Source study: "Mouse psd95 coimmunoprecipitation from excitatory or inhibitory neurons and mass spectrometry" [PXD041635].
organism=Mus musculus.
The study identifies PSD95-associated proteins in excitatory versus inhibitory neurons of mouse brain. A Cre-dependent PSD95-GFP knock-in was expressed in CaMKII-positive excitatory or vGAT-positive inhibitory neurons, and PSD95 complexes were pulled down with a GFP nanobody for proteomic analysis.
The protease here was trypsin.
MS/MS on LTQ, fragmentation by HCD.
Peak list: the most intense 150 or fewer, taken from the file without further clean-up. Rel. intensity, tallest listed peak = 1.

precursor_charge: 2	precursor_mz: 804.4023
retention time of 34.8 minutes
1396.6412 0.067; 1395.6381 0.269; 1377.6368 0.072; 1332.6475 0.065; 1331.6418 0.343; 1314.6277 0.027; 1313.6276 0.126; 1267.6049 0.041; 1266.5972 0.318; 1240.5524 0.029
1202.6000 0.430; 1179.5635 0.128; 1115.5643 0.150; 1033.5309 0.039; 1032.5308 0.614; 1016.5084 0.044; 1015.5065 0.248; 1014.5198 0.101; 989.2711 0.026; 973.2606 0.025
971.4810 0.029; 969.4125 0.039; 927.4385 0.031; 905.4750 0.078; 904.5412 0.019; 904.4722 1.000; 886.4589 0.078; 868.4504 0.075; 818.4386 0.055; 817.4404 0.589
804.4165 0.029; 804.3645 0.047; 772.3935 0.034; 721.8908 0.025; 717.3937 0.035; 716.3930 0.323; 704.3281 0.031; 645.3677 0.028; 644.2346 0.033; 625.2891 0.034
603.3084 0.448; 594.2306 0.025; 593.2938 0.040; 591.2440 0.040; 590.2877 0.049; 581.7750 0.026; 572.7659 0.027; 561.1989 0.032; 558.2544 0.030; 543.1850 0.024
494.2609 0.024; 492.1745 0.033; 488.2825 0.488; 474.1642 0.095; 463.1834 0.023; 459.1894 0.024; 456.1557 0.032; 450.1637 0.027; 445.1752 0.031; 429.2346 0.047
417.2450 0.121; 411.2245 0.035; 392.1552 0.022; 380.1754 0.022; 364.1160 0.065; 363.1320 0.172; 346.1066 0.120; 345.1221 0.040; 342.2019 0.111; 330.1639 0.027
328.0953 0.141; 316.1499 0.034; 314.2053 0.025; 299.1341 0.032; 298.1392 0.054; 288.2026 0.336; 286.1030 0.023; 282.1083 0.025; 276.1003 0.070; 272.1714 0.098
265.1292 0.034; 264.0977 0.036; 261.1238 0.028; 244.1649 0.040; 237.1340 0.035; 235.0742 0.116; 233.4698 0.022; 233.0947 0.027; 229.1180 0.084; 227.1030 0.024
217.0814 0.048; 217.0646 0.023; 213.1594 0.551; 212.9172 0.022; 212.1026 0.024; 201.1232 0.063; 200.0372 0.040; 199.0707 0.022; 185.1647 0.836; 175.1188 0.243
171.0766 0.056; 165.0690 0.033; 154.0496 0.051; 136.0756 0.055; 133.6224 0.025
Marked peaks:
175.1188	y1
201.1232	internal-VE-CO
229.1180	internal-VE
276.1003	internal-M[Oxidation]Q
288.2026	y2
330.1639	internal-VET
345.1221	internal-M[Oxidation]QS-H2O
363.1320	internal-M[Oxidation]QS
411.2245	b4-H2O
417.2450	y3
429.2346	b4
488.2825	y4
558.2544	b5-H2O
581.7750	y10-NH3++
590.2877	y10++
603.3084	y5
704.3281	b6
716.3930	y6
717.3937	y6 isotope
817.4404	y7
818.4386	y7 isotope
886.4589	y8-H2O
904.4722	y8
905.4750	y8 isotope
1014.5198	y9-H2O
1015.5065	y9-NH3
1016.5084	y9-NH3 isotope
1032.5308	y9
1033.5309	y9 isotope
1115.5643	y10-CH4SO
1179.5635	y10
Proposed peptides:
* VVETM[Oxidation]QSTLDAEIR, probability 98%
Modified residues: oxidation on M5; Calculated monoisotopic mass: 1606.7872 Da; Precursor error: +1.7 ppm; Explained intensity: 51%; Bond coverage: 10 of 13; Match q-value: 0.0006; Protein match: Myosin-8 (Myh8, P13542); Position in protein: 1596-1609; Measured neutral mass: 1606.790 Da